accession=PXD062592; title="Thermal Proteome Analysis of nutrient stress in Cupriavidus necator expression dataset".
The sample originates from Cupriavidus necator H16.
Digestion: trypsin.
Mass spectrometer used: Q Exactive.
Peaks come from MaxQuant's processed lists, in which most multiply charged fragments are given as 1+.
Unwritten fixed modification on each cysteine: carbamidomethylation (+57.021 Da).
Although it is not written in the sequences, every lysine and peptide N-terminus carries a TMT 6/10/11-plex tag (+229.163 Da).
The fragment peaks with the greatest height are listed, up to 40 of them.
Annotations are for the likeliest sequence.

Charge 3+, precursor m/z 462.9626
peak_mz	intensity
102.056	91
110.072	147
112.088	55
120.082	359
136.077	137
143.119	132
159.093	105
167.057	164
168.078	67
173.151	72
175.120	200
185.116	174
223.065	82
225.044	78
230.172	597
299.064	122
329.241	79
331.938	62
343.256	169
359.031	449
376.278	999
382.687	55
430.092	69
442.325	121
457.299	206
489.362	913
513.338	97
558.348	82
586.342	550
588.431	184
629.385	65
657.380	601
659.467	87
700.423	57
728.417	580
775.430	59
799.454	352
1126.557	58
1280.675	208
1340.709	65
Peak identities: y1 +K 376.278 | y2 +L 489.362 | y3 +V 588.431 | y4 +A 659.467 | b1 +L 343.256 | b2 +N 457.299 | b3 +E 586.342 | b4 +A 657.380 | b5 +A 728.417 | b6 +A 799.454 | a3 558.348 | a4 629.385 | a5 700.423 | Imm-E 102.056 | cleaved tag 230.172
Candidate: LNEAAAVLK
Reliability: high
Modifications: only the fixed ones | Elemental formula: C57[13C]8H113N13[15N]2O17 | Intensity explained: 63% | Bonds covered: 8 of 8 | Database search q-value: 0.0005 | Protein: Alanine--tRNA ligase (alaS, Q0K823) | Position in protein: 713-721 | Order not shown by the fragments: none